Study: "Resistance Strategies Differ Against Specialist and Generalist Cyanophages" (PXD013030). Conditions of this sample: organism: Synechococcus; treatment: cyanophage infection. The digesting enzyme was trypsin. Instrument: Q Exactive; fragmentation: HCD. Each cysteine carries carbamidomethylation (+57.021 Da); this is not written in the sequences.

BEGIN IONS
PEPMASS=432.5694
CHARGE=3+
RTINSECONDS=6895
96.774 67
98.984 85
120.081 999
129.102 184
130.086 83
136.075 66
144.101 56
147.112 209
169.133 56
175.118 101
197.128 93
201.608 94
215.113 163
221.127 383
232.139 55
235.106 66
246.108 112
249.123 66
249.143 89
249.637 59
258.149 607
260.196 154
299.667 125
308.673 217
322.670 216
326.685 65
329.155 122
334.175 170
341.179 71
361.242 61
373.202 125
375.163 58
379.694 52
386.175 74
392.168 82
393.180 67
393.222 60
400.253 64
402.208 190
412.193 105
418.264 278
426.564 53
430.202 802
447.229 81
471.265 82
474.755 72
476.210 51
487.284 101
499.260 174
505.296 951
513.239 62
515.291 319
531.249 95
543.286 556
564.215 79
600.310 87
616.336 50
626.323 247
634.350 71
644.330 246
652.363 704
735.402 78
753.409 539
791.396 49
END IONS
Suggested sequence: GRDTITFSGTLK (0.99)
Modified residues: none
Molecular formula: C56H94N16O19
Calculated mass: 1294.6881 Da
Intensity explained: 70%
Bond coverage: 9 of 11
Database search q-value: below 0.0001
Fragment annotation: 147.11 (y1), 260.20 (y2), 361.24 (y3), 418.26 (y4), 505.30 (y5), 652.36 (y6), 326.69 (y6(2+)), 753.41 (y7), 329.16 (b3), 430.20 (b4), 543.29 (b5), 644.33 (b6), 322.67 (b6(2+)), 791.40 (b7), 129.10 (y1-H2O), 130.09 (y1-NH3), 400.25 (y4-H2O), 487.28 (y5-H2O), 634.35 (y6-H2O), 735.40 (y7-H2O), 412.19 (b4-H2O), 626.32 (b6-H2O), 402.21 (a4), 515.29 (a5), 616.34 (a6), 426.56 (prec-H2O(3+)), 221.13 (internal-TF-CO), 235.11 (internal-FS), 246.11 (internal-SGT), 249.12 (internal-TF), 120.08 (immonium F)